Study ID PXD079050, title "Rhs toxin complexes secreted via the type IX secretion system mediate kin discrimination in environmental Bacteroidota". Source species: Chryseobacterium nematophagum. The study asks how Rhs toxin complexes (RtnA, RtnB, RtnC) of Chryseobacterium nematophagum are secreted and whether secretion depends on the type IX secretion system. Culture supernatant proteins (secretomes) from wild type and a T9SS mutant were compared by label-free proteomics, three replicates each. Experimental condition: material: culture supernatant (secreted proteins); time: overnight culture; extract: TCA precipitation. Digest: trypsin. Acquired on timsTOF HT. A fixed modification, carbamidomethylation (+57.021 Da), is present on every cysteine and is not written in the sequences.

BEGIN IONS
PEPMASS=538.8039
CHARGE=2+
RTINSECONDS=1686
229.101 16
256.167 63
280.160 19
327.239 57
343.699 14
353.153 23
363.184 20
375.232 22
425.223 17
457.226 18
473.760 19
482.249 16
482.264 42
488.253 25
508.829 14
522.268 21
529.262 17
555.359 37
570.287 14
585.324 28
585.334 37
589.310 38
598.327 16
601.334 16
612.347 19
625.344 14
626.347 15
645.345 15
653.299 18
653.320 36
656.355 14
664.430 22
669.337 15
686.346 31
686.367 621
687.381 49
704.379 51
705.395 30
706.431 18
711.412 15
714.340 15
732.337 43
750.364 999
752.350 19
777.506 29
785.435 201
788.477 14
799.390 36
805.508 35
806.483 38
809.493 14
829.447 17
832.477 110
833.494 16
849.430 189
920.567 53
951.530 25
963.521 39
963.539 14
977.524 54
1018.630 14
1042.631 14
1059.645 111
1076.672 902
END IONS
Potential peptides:
1. LMKDIIDTK [secure]
Modified residues: none | Calculated monoisotopic mass: 1075.5947 Da | Precursor error: -1.4 ppm | Matched intensity: 21% | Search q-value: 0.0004 | From protein: Octanoyltransferase (lipB, A0A3M7L987) | Protein positions: 29-37 | Protein's organism: Chryseobacterium nematophagum | Observed mass: 1075.593 Da
Annotated peaks:
  363.184 y3
  457.226 internal-DIID
  482.264 y8(2+)
  488.253 b4
  601.334 b5
  686.367 y6-H2O
  704.379 y6
  829.447 b7
  832.477 y7
  963.521 y8